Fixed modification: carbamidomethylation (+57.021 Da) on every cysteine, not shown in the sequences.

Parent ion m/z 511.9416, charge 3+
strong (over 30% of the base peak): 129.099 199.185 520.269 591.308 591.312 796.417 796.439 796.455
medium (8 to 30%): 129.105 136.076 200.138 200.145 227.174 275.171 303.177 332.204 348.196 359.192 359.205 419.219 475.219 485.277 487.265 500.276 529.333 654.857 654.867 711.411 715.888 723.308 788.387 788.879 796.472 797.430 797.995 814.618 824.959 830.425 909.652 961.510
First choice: TSKDPISTLATSGAGK
Estimated confidence: 90%
Molecular formula: C64H112N18O25
Calculated mass: 1532.8046 Da
Precursor error: -1.1 ppm
Share of listed intensity explained: 22%
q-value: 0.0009
Stretches of unproven order: T1-T8, A14-K16
Annotated peaks:
520.269 → y6
591.312 → y7
129.105 → y1-H2O
830.425 → b8
419.219 → y5
275.171 → y3
332.204 → y4

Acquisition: Species sampled: Vitis vinifera. Recorded for this sample: material: leaf apoplastic fluid; extract: apoplastic proteins, methanol/ammonium acetate precipitated, in-gel trypsin digest. Digestion protease: trypsin. Spectra from TripleTOF 6600.